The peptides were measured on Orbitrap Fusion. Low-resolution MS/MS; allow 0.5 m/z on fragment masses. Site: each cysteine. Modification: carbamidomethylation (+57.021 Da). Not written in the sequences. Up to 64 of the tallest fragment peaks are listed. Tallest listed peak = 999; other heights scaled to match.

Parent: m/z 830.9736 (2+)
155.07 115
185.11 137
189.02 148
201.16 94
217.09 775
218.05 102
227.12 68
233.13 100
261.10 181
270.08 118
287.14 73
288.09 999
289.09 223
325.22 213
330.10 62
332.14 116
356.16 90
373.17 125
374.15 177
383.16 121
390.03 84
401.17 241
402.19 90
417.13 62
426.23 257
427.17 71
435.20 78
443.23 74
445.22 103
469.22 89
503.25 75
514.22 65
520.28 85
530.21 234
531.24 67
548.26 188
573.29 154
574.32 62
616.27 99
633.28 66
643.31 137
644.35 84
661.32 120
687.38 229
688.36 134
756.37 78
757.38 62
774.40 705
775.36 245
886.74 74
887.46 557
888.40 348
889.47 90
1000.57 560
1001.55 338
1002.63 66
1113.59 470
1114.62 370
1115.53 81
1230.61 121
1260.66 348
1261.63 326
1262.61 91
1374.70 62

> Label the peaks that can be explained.
mz,ion
288.09,b3
217.09,b2
774.40,y7
1000.57,y9
887.46,y8
1113.59,y10
1114.62,y10 M+1
888.40,y8 M+1
1260.66,y11
1001.55,y9 M+1
1261.63,y11 M+1
426.23,y4
775.36,y7 M+1
401.17,b4
530.21,b5-H2O
687.38,y6
325.22,y3
548.26,b5
573.29,y5
189.02,a2
643.31,b6-H2O
688.36,y6 M+1
373.17,a4
383.16,b4-H2O
661.32,b6
270.08,b3-H2O
155.07,y1
402.19,b4 M+1
520.28,a5
435.20,y8-H2O²⁺
427.17,y4 M+1
633.28,a6
574.32,y5 M+1

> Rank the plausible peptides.
1. SEALFLLLSNFTGLK(+8), very high